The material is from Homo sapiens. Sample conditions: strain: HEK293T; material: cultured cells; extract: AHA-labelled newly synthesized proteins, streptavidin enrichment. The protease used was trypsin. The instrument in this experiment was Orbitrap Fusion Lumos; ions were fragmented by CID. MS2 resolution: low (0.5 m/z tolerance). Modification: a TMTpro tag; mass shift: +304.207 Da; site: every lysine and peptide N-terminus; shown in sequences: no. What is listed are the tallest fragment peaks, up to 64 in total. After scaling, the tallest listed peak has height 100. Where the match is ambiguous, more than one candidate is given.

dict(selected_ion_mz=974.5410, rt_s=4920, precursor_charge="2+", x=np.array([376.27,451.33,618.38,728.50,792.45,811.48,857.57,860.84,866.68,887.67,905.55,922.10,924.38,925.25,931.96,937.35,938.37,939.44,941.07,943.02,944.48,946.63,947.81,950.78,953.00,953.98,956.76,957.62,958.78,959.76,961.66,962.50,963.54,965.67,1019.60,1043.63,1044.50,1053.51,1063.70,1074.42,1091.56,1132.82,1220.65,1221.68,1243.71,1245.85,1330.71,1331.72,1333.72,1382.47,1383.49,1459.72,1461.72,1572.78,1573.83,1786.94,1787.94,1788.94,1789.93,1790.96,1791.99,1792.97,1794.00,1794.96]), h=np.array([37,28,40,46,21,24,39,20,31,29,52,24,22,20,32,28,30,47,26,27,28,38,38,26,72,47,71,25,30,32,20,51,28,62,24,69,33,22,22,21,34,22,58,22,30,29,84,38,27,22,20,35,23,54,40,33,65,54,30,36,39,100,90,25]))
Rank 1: ALESSLWELQALQR
ID confidence: 0.99
PTMs: only the fixed ones | Calculated monoisotopic mass: 1947.0750 Da | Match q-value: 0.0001 | Source protein: Nucleolar complex protein 4 homolog (NOC4L, Q9BVI4) | Residues: 430-443 | Protein's organism: Homo sapiens | Neutral mass: 1947.067 Da | Order taken from the database: A11-R14
Explained peaks:
m/z 728.50: y6
m/z 857.57: y7
m/z 1043.63: y8
m/z 1243.71: y10
m/z 1330.71: y11
m/z 1459.72: y12
m/z 1572.78: y13
m/z 376.27: b1
m/z 618.38: b3
m/z 792.45: b5
m/z 905.55: b6
m/z 1091.56: b7
m/z 1220.65: b8
m/z 1333.72: b9
m/z 1461.72: b10
m/z 887.67: b6-H2O
m/z 965.67: prec-H2O 2+
m/z 1044.50: y8 iso1
m/z 1221.68: b8 iso1
m/z 1331.72: y11 iso1
m/z 1573.83: y13 iso1